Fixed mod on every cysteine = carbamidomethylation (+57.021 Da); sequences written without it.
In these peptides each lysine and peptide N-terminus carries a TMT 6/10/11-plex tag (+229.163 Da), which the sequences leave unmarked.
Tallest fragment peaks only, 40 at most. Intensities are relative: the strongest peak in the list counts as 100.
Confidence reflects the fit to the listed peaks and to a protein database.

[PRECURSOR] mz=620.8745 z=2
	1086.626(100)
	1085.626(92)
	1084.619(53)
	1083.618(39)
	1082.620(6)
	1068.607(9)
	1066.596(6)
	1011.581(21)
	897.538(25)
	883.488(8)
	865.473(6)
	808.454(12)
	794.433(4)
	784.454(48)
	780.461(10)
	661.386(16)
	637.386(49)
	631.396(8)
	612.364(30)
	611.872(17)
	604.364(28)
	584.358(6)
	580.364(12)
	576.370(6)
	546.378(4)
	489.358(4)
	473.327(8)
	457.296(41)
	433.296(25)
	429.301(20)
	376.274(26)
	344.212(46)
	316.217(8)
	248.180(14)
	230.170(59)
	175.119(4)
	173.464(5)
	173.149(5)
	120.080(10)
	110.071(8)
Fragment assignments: y1 +K = 376.274; y2 +G = 433.296; y3 +F = 580.364; y4 +G = 637.386; y5 +F = 784.454; y6 +L = 897.538; b1 +N = 344.212; b2 +L = 457.296; b3 +F = 604.364; b4 +G = 661.386; b5 +F = 808.454; b6 +G = 865.473; a1 = 316.217; a2 = 429.301; a3 = 576.370; a5 = 780.461; precursor-H2O++ = 611.872; precursor-NH3++ = 612.364; imm F = 120.080; intact tag = 230.170
Sequence: NLFGFGK, high, 99%
Modified residues: only the fixed ones | Precursor error: -3.0 ppm | Share of listed intensity explained: 55% | From protein: Heat shock protein 70-like protein (CTHT_0015230, G0S1X9) | Residues: 591-597 | Observed mass: 1239.734 Da

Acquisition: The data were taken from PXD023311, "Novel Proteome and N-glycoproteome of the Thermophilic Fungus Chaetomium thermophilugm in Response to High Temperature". This sample is of Thermochaetoides thermophila origin. Sample details: strain: CGMCC 3.17990; material: mycelium; medium: CCM medium; time: 3 days growth; temperature: 30, 50 and 55 °C mixed in one TMT set; fraction: 17. Proteolytic enzyme: trypsin. MS/MS on Q Exactive Plus, fragmentation by HCD.